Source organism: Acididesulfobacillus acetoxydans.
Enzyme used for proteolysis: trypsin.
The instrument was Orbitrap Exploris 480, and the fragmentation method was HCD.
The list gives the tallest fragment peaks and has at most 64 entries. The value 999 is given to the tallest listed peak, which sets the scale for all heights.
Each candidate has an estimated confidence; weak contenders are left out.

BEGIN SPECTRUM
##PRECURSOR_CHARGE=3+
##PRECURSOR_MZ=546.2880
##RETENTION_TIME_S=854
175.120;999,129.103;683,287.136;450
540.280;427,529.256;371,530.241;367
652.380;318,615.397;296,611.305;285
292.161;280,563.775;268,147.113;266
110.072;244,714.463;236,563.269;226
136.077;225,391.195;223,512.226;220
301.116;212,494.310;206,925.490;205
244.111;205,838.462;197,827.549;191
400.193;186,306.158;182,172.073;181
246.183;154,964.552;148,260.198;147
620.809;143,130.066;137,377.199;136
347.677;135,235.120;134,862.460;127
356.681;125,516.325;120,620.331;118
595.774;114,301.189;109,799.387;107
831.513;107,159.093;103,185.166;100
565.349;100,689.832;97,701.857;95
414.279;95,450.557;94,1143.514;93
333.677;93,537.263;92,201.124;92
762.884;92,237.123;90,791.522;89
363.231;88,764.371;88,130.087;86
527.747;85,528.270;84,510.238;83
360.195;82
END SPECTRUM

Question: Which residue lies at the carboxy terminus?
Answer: K (lysine).

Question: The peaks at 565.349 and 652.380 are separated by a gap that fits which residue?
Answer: The match is serine (S): gap 87.031, residue mass 87.032.

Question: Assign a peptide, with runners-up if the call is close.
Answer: GYRPHTSWSAPHIK (near certain)

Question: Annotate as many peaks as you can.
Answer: imm H (110.072), y1-H2O (129.103), y1-NH3 (130.087), imm Y (136.077), y1 (147.113), imm W (159.093), y2 (260.198), b5^2 (306.158), b6-H2O^2 (347.677), b6^2 (356.681), b3 (377.199), b7-H2O^2 (391.195), b7^2 (400.193), y4 (494.310), int. HTSW (512.226), b9-H2O^2 (527.747), prec-H2O^3 (540.280), b10-H2O^2 (563.269), b10-H2O^2 iso1 (563.775), y5 (565.349), b5 (611.305), b11^2 (620.809), y6 (652.380), b7 (799.387), y7 (838.462), y8 (925.490)

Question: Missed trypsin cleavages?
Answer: No.